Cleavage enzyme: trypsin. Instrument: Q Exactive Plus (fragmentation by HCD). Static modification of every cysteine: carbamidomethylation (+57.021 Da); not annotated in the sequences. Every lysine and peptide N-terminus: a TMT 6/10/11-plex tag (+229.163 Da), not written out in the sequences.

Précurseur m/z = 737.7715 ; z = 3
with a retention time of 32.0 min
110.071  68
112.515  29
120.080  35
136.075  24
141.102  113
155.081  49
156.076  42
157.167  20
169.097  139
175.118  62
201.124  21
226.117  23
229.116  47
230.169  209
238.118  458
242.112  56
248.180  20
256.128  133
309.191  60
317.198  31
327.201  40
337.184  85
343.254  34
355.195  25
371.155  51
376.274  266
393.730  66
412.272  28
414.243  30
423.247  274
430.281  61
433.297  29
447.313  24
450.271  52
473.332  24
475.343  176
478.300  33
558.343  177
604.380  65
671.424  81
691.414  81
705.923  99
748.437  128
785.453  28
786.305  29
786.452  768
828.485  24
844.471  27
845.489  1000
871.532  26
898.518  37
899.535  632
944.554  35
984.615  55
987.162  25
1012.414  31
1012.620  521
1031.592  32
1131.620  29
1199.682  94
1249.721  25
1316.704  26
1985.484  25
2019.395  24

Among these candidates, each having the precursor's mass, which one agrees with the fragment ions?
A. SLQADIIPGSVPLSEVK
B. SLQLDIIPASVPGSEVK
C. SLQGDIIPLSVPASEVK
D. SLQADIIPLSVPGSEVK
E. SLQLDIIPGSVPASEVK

Option B: SLQLDIIPASVPGSEVK.

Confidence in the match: near certain
Explained peaks: 141.102 = PA-CO internal | 155.081 = PG internal | 169.097 = PA internal | 201.124 = LD-CO internal | 229.116 = LD internal | 230.169 = cleaved tag | 238.118 = PAS-H2O internal | 242.112 = PGS internal | 256.128 = PAS internal | 317.198 = b1+ | 355.195 = PASV internal | 371.155 = PGSE internal | 376.274 = y1+ | 412.272 = b2-H2O+ | 414.243 = y6-H2O++ | 423.247 = y6++ | 430.281 = b2+ | 475.343 = y2+ | 558.343 = b3+ | 604.380 = y3+ | 671.424 = b4+ | 691.414 = y4+ | 748.437 = y5+ | 786.452 = b5+ | 845.489 = y6+ | 899.535 = b6+ | 944.554 = y7+ | 1012.620 = b7+ | 1031.592 = y8+ | 1199.682 = y10+ | 1249.721 = b10-H2O+